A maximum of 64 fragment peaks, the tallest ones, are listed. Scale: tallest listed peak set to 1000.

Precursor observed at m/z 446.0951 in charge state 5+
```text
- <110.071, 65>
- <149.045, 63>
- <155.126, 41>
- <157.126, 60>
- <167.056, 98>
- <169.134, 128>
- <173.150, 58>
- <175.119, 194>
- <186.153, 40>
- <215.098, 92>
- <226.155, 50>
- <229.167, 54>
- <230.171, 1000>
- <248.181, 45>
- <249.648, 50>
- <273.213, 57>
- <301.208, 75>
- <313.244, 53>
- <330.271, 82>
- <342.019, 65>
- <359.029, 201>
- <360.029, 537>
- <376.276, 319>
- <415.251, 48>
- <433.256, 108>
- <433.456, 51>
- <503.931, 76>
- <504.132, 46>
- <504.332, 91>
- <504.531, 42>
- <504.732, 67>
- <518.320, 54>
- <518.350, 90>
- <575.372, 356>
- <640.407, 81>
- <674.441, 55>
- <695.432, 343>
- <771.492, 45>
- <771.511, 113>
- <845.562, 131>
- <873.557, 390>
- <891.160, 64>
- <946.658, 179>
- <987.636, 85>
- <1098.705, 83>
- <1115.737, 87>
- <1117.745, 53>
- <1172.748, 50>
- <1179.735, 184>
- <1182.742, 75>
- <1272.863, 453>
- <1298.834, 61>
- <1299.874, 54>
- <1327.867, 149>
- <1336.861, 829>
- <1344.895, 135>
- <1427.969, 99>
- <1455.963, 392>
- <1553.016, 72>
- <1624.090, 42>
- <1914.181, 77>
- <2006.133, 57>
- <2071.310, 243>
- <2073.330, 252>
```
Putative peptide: AGGTK[TMT6plex]PK[TMT6plex]K[TMT6plex]PVGAAK[TMT6plex] 85%; something else 15%
Organism: Homo sapiens
Order taken from the database: A1-K7
Peak assignments: [(230.17, "whole tag"), (376.28, "y1"), (518.35, "y3"), (575.37, "y4"), (674.44, "y5"), (771.49, "y6"), (1098.71, "b7"), (1427.97, "a8"), (1455.96, "b8"), (1553.02, "b9")]

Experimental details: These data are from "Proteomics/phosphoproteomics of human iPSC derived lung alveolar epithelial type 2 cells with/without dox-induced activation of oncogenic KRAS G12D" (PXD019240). Source organism: Homo sapiens. Enzymatic digestion was performed using trypsin. Instrument = Q Exactive HF-X. The peak lists were processed by MaxQuant, which moves fragments of known charge to their 1+ m/z.